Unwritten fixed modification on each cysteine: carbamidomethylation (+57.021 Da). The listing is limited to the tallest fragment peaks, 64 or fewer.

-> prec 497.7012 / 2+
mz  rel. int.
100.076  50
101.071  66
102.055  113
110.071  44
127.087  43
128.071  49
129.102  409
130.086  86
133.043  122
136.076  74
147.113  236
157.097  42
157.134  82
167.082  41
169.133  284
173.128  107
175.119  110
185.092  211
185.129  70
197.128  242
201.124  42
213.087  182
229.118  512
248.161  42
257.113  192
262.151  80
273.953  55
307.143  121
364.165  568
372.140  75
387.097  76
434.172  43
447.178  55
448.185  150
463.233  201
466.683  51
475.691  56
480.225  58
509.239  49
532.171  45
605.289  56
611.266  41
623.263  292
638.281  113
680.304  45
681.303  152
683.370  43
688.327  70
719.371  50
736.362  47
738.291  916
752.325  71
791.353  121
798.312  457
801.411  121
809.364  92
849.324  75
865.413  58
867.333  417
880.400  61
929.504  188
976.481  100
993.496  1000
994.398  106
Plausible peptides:
  (+26)-TEDCVGCK 80%
Marked peaks: 738.291 (y6), 364.165 (y3), 229.118 (a2), 867.333 (y7), 129.102 (y1-18), 623.263 (y5), 147.113 (y1), 463.233 (y4), 257.113 (b2), 133.043 (immonium C(cam)), 307.143 (y2), 102.055 (immonium E), 994.398 (p), 130.086 (y1-17), 372.140 (b3), 849.324 (y7-18), 100.076 (a1), 128.071 (b1), 532.171 (b4), 434.172 (y7^2)

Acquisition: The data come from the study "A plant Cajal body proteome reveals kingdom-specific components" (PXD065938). Sample from Nicotiana benthamiana. Sample details: material: leaf nuclear fractions and isolated Cajal bodies; extract: fluorescence-activated sorted nuclei and particles, crosslink reversed; method: label-free, Orbitrap Exploris 480, top20 HCD; pooled peak list. enzyme=trypsin. These are deconvoluted peaks, so an ion of higher charge, the precursor included, can appear at its 1+ m/z.